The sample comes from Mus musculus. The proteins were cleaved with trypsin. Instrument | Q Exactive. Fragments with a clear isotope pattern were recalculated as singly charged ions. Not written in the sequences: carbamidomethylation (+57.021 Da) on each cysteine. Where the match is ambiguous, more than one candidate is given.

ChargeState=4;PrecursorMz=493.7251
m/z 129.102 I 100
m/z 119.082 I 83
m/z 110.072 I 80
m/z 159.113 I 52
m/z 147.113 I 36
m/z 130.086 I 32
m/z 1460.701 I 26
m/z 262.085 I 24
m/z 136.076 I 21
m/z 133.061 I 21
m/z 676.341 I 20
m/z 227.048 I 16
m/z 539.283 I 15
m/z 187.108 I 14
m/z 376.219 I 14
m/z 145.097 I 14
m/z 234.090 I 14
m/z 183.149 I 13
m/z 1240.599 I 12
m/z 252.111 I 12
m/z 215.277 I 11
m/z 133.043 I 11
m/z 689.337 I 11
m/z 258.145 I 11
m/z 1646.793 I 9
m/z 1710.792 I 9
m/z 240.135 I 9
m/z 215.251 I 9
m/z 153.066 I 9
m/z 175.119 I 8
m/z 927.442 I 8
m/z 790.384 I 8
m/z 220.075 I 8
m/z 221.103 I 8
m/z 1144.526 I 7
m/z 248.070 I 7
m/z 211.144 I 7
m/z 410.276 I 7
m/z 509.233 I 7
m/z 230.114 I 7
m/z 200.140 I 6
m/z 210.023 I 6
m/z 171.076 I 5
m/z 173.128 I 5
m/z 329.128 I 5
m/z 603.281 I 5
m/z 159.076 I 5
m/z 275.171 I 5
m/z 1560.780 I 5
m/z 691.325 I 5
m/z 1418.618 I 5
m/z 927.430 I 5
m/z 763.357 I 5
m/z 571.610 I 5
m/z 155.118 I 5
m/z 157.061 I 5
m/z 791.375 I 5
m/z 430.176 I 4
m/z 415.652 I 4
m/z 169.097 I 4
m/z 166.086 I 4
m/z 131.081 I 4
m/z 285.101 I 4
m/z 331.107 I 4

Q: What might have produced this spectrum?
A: TCSVM[Oxidation]HEALHNHYTQK
ID confidence: 99%

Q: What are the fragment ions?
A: [(147.113, "y1"), (275.171, "y2"), (376.219, "y3"), (539.283, "y4"), (676.341, "y5"), (790.384, "y6"), (927.442, "y7"), (1240.599, "y10"), (689.337, "y11^2"), (1710.792, "y14"), (262.085, "b2"), (129.102, "y1-H2O"), (130.086, "y1-NH3"), (258.145, "y2-NH3"), (1460.701, "y12-CH4SO"), (1646.793, "y14-CH4SO"), (331.107, "b3-H2O"), (430.176, "b4-H2O"), (234.090, "a2"), (110.072, "imm H"), (133.043, "imm C(cam)"), (136.076, "imm Y")]

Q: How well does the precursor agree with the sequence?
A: The deviation from the calculated m/z of 493.7255 is -0.7 ppm.

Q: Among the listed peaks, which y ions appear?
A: y1, y2, y3, y4, y5, y6, y7, y10, y11 and y14.